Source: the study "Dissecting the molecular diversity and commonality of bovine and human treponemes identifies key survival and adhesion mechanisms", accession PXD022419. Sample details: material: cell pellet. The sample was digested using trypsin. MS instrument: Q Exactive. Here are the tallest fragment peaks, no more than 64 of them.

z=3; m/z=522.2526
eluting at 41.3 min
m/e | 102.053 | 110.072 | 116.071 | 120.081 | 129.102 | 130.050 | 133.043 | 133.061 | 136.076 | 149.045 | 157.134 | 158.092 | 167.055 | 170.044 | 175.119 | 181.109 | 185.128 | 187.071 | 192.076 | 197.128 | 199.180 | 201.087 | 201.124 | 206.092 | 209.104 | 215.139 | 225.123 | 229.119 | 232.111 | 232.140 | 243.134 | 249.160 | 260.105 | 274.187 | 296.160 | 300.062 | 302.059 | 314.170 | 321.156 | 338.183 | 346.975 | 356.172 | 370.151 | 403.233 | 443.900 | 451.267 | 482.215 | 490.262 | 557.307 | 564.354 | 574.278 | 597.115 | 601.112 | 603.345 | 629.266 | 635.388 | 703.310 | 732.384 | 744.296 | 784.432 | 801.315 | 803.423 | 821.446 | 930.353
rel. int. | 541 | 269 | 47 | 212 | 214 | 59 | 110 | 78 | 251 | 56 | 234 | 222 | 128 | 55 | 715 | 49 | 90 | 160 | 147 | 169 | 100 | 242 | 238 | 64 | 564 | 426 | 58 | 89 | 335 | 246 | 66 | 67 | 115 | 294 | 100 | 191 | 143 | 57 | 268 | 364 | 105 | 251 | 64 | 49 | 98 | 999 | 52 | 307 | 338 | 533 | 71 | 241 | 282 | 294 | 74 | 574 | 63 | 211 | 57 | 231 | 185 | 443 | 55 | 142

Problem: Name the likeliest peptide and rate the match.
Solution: AHFGSEDGEAIIYR
How sure: confident

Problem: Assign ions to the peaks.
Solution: 175.119 y1; 338.183 y2; 451.267 y3; 564.354 y4; 635.388 y5; 821.446 y7; 209.104 b2; 356.172 b3; 629.266 b6; 744.296 b7; 801.315 b8; 930.353 b9; 158.092 y1-NH3; 321.156 y2-NH3; 482.215 b5-H2O; 181.109 a2; 157.134 int AI-CO; 185.128 int AI; 187.071 int GE; 201.087 int EA; 296.160 int EAI-H2O; 314.170 int EAI; 110.072 imm. H; 120.081 imm. F; 136.076 imm. Y

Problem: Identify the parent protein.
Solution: Uncharacterized protein (FUT82_08440, A0A0B7GVY3, Treponema phagedenis), residues 145 to 158.

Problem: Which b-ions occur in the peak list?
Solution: b2, b3, b6, b7, b8 and b9.

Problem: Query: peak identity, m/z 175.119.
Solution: m/z 175.119 corresponds to y1, i.e. the last residue (R), charge 1+.

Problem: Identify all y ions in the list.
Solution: y1, y2, y3, y4, y5 and y7.